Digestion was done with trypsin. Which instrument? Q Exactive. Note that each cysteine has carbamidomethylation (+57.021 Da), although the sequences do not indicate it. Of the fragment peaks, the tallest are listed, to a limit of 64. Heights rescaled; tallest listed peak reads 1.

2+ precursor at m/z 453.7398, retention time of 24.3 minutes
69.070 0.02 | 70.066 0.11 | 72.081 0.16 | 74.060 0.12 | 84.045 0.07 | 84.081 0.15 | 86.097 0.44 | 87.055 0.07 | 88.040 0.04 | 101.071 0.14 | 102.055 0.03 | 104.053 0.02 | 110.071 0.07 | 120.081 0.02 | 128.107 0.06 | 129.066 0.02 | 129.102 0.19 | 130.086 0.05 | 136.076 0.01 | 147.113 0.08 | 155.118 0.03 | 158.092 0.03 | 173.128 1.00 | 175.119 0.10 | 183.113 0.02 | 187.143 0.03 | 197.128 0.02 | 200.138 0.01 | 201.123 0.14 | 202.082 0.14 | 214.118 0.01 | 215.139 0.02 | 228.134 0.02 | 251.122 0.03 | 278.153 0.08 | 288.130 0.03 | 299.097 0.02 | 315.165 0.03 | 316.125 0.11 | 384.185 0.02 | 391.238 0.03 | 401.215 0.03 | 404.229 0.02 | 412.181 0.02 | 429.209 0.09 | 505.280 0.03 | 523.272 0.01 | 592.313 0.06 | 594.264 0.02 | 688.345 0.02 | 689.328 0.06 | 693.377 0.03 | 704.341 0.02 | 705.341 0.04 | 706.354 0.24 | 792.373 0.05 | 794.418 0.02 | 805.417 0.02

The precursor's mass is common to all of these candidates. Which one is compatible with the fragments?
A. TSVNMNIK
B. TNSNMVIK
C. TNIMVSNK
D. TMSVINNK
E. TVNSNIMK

TVNSNIMK, labeled E. Matched ions (b and y): 3 for A, 2 for B, 2 for C, 2 for D and 9 for E.

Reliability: 0.99
Identified fragments: 173.128 (a2) | 86.097 (imm. L/I) | 706.354 (y6) | 129.102 (y1-H2O) | 72.081 (imm. V) | 84.081 (imm. K-NH3) | 201.123 (b2) | 202.082 (internal NS) | 74.060 (a1) | 316.125 (internal NSN) | 429.209 (internal NSNI) | 147.113 (y1) | 278.153 (y2) | 87.055 (imm. N) | 592.313 (y5) | 689.328 (y6-NH3) | 130.086 (y1-NH3) | 391.238 (y3) | 505.280 (y4) | 315.165 (b3) | 104.053 (imm. M) | 183.113 (b2-H2O) | 384.185 (b4-H2O) | 688.345 (y6-H2O) | 228.134 (internal NI) | 805.417 (y7) | 214.118 (internal VN) | 200.138 (internal NI-CO)